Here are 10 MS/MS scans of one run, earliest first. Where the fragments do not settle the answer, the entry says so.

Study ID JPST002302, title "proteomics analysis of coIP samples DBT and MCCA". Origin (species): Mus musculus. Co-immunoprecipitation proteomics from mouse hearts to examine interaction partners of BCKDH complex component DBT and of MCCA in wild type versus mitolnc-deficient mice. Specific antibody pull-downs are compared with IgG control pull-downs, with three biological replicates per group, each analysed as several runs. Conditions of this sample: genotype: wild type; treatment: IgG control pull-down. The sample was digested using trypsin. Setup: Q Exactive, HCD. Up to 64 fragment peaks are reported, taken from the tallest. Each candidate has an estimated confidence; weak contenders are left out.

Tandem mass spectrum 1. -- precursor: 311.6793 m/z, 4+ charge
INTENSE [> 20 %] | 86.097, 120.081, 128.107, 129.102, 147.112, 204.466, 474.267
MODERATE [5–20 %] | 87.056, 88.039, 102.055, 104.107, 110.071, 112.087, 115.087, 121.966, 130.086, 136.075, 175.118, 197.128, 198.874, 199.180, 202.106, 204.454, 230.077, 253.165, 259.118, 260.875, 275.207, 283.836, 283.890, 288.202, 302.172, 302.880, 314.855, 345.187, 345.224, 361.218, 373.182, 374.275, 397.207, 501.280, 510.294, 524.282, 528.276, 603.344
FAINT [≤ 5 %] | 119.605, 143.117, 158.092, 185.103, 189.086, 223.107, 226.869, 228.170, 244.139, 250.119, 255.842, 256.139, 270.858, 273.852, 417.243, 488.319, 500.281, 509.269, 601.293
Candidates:
* (ac)-LRSEIDNVKK (uncertain)
Precursor neutral mass: 1242.688 Da
Fragment matches: 86.10 [Imm-L/I], 87.06 [Imm-N], 88.04 [Imm-D], 102.06 [Imm-E], 112.09 [Imm-R-NH3], 128.11 [a1], 129.10 [y1-H2O], 130.09 [y1-NH3], 147.11 [y1], 275.21 [y2], 373.18 [internal RSE], 374.28 [y3], 488.32 [y4], 500.28 [a4], 528.28 [b4], 603.34 [y5]

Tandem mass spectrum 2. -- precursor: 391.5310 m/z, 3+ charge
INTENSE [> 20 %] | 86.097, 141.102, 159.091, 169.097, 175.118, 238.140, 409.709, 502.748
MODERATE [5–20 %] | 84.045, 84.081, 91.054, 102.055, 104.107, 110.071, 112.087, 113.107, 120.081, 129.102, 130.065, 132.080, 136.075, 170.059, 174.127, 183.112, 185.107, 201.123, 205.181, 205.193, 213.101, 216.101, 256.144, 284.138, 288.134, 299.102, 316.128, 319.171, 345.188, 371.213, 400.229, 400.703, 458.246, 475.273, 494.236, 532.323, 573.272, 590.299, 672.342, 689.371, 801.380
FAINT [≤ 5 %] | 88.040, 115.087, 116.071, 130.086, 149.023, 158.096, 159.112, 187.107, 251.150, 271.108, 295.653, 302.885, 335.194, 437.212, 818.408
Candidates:
* (+26)-AAWEVDSGRR (probable)
Precursor neutral mass: 1171.571 Da
Fragment matches: 84.05 [Imm-E-H2O], 88.04 [Imm-D], 102.06 [Imm-E], 112.09 [Imm-R-NH3], 141.10 [a2], 159.09 [Imm-W], 169.10 [b2], 175.12 [y1], 238.14 [y4^2], 288.13 [internal WE-CO], 295.65 [y5^2], 316.13 [internal WE], 345.19 [y6^2], 371.21 [y3-NH3], 400.70 [y7-H2O^2], 409.71 [y7^2], 458.25 [y4-NH3], 475.27 [y4], 494.24 [y8-NH3^2], 502.75 [y8^2], 573.27 [y5-NH3], 590.30 [y5], 672.34 [y6-NH3], 689.37 [y6], 801.38 [y7-NH3], 818.41 [y7]

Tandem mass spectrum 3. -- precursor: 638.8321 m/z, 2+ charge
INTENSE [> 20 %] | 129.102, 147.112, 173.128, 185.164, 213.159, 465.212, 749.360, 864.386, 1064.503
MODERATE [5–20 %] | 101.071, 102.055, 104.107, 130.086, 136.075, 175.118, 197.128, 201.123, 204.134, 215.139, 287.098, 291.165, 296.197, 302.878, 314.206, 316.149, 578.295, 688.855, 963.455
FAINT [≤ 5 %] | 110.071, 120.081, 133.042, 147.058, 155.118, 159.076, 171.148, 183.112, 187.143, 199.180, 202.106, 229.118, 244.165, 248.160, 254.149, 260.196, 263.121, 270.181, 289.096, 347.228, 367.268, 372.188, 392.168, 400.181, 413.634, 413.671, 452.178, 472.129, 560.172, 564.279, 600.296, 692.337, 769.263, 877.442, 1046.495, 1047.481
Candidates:
* VITVDGNIC(pam)SGK (probable)
Precursor neutral mass: 1275.650 Da
Fragment matches: 129.10 [y1-H2O], 130.09 [y1-NH3], 147.11 [y1], 173.13 [internal TV-CO], 183.11 [internal TV-H2O], 185.16 [a2], 187.14 [internal IT-CO], 197.13 [internal IT-H2O], 201.12 [internal TV], 204.13 [y2], 213.16 [b2], 215.14 [internal IT], 287.10 [internal DGN], 291.17 [y3], 296.20 [b3-H2O], 314.21 [b3], 316.15 [internal TVD], 400.18 [internal DGNI], 465.21 [y4], 578.30 [y5], 692.34 [y6], 749.36 [y7], 864.39 [y8], 963.46 [y9], 1046.50 [y10-H2O], 1047.48 [y10-NH3], 1064.50 [y10]

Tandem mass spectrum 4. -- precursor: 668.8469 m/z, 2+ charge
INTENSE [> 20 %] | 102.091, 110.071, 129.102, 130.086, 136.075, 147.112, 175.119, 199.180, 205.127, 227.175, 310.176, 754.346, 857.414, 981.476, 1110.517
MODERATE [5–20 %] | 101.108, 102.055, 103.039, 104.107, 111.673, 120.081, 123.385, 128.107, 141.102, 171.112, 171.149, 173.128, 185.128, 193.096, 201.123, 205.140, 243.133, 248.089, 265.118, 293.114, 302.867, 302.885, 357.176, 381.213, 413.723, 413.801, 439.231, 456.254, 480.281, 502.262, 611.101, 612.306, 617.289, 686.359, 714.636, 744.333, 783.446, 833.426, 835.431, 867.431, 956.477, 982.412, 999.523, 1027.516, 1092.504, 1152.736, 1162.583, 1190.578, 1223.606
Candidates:
* IIENLHDVAYK plus a sodium ion in place of a proton (+21.982 Da), site not determined (probable)
Precursor neutral mass: 1335.679 Da
Fragment matches: 101.11 [Imm-K], 102.06 [Imm-E], 110.07 [Imm-H], 129.10 [y1-H2O], 130.09 [y1-NH3], 136.08 [Imm-Y], 147.11 [y1], 171.11 [internal VA], 199.18 [a2], 227.18 [b2], 243.13 [internal IE], 310.18 [y2], 357.18 [internal IEN], 381.21 [y3], 480.28 [y4], 612.31 [y10^2], 617.29 [y5], 754.35 [y6], 857.41 [b7], 867.43 [y7], 956.48 [b8], 981.48 [y8], 999.52 [a9], 1027.52 [b9], 1092.50 [y9-H2O], 1110.52 [y9], 1162.58 [a10], 1190.58 [b10], 1223.61 [y10]

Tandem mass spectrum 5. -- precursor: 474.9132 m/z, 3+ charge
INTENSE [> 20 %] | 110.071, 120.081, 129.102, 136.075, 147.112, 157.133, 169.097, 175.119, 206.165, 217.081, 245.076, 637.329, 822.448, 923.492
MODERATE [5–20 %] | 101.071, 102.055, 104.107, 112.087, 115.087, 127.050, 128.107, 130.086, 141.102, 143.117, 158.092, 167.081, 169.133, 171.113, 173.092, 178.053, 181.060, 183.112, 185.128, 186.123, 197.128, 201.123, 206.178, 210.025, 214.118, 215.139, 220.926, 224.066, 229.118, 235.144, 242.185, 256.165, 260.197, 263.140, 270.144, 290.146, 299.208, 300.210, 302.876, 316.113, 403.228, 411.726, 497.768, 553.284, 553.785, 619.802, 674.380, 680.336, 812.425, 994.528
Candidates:
* ALDEATK(cam)YALDR (probable)
Precursor neutral mass: 1421.718 Da
Fragment matches: 102.06 [Imm-E], 112.09 [Imm-R-NH3], 136.08 [Imm-Y], 157.13 [a2], 158.09 [y1-NH3], 175.12 [y1], 185.13 [b2], 290.15 [y2], 316.11 [internal DEA], 403.23 [y3], 411.73 [y6^2], 497.77 [y8^2], 553.28 [y9-H2O^2], 553.79 [y9-H2O^2+i], 619.80 [y10^2], 637.33 [y5], 822.45 [y6], 923.49 [y7], 994.53 [y8]

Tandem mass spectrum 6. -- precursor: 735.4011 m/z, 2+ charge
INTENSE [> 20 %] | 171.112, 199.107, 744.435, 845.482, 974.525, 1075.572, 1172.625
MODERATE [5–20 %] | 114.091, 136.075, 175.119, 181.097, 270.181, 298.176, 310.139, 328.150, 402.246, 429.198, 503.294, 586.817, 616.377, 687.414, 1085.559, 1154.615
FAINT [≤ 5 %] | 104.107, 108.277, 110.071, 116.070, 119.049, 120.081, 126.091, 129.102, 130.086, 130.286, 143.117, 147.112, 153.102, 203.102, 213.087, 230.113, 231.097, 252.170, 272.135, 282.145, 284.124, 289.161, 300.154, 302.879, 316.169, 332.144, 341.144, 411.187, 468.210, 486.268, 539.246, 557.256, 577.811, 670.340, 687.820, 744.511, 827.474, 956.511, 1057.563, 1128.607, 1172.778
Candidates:
* (ac)-VGVPTETGALTLNR (probable)
Precursor neutral mass: 1468.788 Da
Fragment matches: 114.09 [a1], 171.11 [a2], 175.12 [y1], 181.10 [b2-H2O], 199.11 [b2], 203.10 [internal TE-CO], 213.09 [internal TE-H2O], 230.11 [internal TGA], 231.10 [internal TE], 270.18 [a3], 272.14 [y2-NH3], 289.16 [y2], 298.18 [b3], 310.14 [internal PTE-H2O], 328.15 [internal PTE], 332.14 [internal TET], 402.25 [y3], 429.20 [internal PTET], 486.27 [y4-NH3], 503.29 [y4], 557.26 [internal PTETGA], 577.81 [y11-H2O^2], 586.82 [y11^2], 616.38 [y5], 687.41 [y6], 744.44 [y7], 827.47 [y8-H2O], 845.48 [y8], 956.51 [y9-H2O], 974.53 [y9], 1057.56 [y10-H2O], 1075.57 [y10], 1154.62 [y11-H2O], 1172.63 [y11]

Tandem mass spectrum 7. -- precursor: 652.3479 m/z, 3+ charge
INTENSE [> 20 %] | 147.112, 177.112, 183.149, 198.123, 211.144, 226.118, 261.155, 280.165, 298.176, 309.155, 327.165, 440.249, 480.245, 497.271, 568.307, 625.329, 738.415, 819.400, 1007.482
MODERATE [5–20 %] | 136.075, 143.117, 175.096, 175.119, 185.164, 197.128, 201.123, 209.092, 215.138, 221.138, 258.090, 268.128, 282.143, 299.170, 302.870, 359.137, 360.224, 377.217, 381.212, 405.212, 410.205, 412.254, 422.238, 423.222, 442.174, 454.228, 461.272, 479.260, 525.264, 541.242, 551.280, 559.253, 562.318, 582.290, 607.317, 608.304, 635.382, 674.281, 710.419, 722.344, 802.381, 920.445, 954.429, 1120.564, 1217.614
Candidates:
* (+26)-QATLGAGLPISTPC(cam)TTVNK (probable)
Precursor neutral mass: 1954.022 Da
Fragment matches: 147.11 [y1], 183.15 [internal LP-CO], 197.13 [internal TL-H2O], 198.12 [a2], 201.12 [internal IS], 209.09 [b2-NH3], 211.14 [internal LP], 215.14 [internal TL], 226.12 [b2], 258.09 [internal PC(cam)], 261.16 [y2], 280.17 [internal PIS-H2O], 298.18 [internal PIS], 299.17 [a3], 309.16 [b3-H2O], 327.17 [b3], 359.14 [internal TPC(cam)], 360.22 [y3], 410.21 [y7^2], 412.25 [a4], 422.24 [b4-H2O], 423.22 [b4-NH3], 440.25 [b4], 461.27 [y4], 479.26 [b5-H2O], 480.25 [b5-NH3], 497.27 [b5], 551.28 [b6-NH3], 559.25 [internal PC(cam)TTV], 562.32 [y5], 568.31 [b6], 607.32 [b7-H2O], 608.30 [b7-NH3], 625.33 [b7], 710.42 [a8], 722.34 [y6], 738.42 [b8], 802.38 [y7-NH3], 819.40 [y7], 920.45 [y8], 1007.48 [y9], 1120.56 [y10], 1217.61 [y11]

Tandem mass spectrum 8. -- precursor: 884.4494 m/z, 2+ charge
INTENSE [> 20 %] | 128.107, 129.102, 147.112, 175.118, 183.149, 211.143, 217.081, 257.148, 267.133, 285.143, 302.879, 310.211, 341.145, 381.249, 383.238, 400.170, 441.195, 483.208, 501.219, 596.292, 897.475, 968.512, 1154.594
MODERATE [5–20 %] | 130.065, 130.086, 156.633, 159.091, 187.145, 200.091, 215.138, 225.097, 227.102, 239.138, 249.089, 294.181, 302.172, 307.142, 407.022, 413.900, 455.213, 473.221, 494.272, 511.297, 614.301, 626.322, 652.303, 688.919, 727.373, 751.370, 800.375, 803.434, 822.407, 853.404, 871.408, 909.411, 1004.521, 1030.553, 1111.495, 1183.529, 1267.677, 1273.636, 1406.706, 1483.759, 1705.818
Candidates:
* (ac)-LEDTLWAGLTDQHVK (probable)
Precursor neutral mass: 1766.884 Da
Fragment matches: 128.11 [a1], 129.10 [y1-H2O], 130.09 [y1-NH3], 147.11 [y1], 159.09 [Imm-W], 187.15 [internal TL-CO], 215.14 [internal TL], 217.08 [internal DT], 257.15 [a2], 267.13 [b2-H2O], 285.14 [b2], 383.24 [y3], 400.17 [b3], 473.22 [a4], 483.21 [b4-H2O], 494.27 [y4-NH3], 501.22 [b4], 511.30 [y4], 596.29 [b5-H2O], 614.30 [b5], 626.32 [y5], 727.37 [y6], 800.38 [b6], 853.40 [b7-H2O], 871.41 [b7], 897.48 [y8], 968.51 [y9], 1154.59 [y10], 1267.68 [y11], 1483.76 [y13]

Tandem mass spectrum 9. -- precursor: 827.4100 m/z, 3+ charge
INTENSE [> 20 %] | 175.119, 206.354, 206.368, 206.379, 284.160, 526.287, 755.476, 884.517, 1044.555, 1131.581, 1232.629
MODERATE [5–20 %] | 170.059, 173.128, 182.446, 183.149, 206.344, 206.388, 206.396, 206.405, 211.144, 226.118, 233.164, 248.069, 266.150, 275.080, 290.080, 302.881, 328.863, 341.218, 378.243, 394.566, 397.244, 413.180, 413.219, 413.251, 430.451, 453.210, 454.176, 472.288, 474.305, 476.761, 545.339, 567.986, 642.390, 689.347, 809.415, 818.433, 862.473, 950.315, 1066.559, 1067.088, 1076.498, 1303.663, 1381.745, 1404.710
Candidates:
* (ac)-LQLEYC(cam)NLTATSC(cam)EPLASVLR (probable)
Precursor neutral mass: 2479.208 Da
Fragment matches: 175.12 [y1], 183.15 [internal PL-CO], 211.14 [internal PL], 248.07 [internal SC(cam)], 266.15 [b2-H2O], 275.08 [internal C(cam)N], 284.16 [b2], 290.08 [internal C(cam)E], 378.24 [y7^2], 397.24 [b3], 474.31 [y4], 526.29 [b4], 545.34 [y5], 689.35 [b5], 755.48 [y7], 884.52 [y8], 1044.56 [y9], 1076.50 [b8], 1131.58 [y10], 1232.63 [y11], 1303.66 [y12], 1404.71 [y13]

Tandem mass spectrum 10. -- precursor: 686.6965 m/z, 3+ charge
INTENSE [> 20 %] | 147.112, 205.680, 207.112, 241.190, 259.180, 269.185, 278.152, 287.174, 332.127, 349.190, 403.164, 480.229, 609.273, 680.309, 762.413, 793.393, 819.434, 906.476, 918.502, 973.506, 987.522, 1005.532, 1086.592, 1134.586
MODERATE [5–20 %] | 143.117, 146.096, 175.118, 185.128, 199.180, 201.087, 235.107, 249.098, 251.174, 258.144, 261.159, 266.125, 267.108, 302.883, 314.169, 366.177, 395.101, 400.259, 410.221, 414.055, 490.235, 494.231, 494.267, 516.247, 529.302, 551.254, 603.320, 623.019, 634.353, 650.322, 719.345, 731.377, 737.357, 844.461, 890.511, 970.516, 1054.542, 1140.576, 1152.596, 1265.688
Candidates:
* (ac)-LLVEHQGVSFLLAEMAMK (favoured)
Precursor neutral mass: 2057.068 Da
Fragment matches: 147.11 [y1], 185.13 [internal LA], 201.09 [internal AE], 207.11 [internal SF-CO], 235.11 [internal SF], 241.19 [a2], 249.10 [internal EH-H2O], 251.17 [b2-H2O], 261.16 [internal FL], 266.13 [internal HQ], 267.11 [internal EH], 269.19 [b2], 278.15 [y2], 314.17 [internal LAE], 332.13 [internal AEM], 349.19 [y3], 366.18 [internal VEH], 403.16 [internal AEMA], 410.22 [b7^2], 480.23 [y4], 494.23 [internal VEHQ], 494.27 [b9-H2O^2], 609.27 [y5], 634.35 [b5], 680.31 [y6], 762.41 [b6], 793.39 [y7], 819.43 [b7], 890.51 [a8], 906.48 [y8], 918.50 [b8], 987.52 [b9-H2O], 1005.53 [b9], 1134.59 [b10-H2O], 1140.58 [y10], 1152.60 [b10], 1265.69 [b11]